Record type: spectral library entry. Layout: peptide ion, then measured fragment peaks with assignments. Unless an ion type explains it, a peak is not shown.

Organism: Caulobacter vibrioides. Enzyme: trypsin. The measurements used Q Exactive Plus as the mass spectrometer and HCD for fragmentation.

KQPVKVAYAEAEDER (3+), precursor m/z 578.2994
(84.045 15) immonium E-H2O
(84.081 100) immonium K-NH3
(101.071 17) immonium Q
(101.108 11) a1
(102.055 3) immonium E
(112.087 2) immonium R-NH3
(136.076 25) immonium Y
(158.093 4) y1-NH3
(175.119 24) y1
(239.150 25) b2-H2O
(240.133 22) b2-NH3
(257.161 13) b2
(287.137 4) y2-NH3
(304.162 57) y2
(325.223 13) int. PVK
(419.187 8) y3
(424.292 8) int. PVKV
(436.254 4) b4-NH3
(462.270 3) int. KVAY
(495.329 4) int. PVKVA
(548.231 4) y4
(619.267 20) y5
(640.812 3) y11++
(730.296 4) y6-H2O
(748.312 22) y6
(794.390 3) y14-NH3++
(819.344 29) y7
(982.410 17) y8
(1053.445 28) y9
(1152.523 13) y10
Reliability: 0.99

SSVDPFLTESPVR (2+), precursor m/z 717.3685
(120.081 16) immonium F
(147.076 19) a2
(175.072 45) b2
(175.119 10) y1
(187.107 6) int. SV
(215.103 8) int. VD
(217.133 23) int. PF-CO
(245.128 24) int. PF
(256.129 23) b3-H2O
(302.133 6) int. SVD
(360.156 7) int. DPF
(389.167 15) b4
(458.271 21) y4
(523.286 28) y9++
(688.361 55) y6
(801.447 39) y7
(948.512 22) y8
(1045.571 100) y9
(1160.590 27) y10
Reliability: 0.99